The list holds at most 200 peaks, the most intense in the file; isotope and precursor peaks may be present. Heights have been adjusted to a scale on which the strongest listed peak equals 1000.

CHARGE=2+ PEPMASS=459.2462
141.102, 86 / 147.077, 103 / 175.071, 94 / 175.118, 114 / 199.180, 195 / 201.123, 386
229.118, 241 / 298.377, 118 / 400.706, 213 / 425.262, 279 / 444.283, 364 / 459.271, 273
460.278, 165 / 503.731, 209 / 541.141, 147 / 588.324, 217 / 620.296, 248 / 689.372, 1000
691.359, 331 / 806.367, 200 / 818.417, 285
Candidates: {"VETYIHR": "99%"}
Formula: C41H64N12O12; Calculated monoisotopic mass: 916.4767 Da; Precursor error: +1.3 ppm; Explained intensity: 52%; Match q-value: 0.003; Stretches of unproven order: I5-H6
Matched peaks: 175.12 (y1+), 201.12 (a2+), 229.12 (b2+), 400.71 (y6-H2O++), 425.26 (y3+), 588.32 (y4+), 689.37 (y5+), 818.42 (y6+)

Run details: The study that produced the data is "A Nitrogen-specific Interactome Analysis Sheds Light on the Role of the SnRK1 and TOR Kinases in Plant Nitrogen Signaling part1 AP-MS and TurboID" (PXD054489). Biological source: Arabidopsis thaliana. Sample conditions: strain: PSB-D cell culture; material: cell suspension culture cells. Cleaved with trypsin. Acquisition was done on Q Exactive.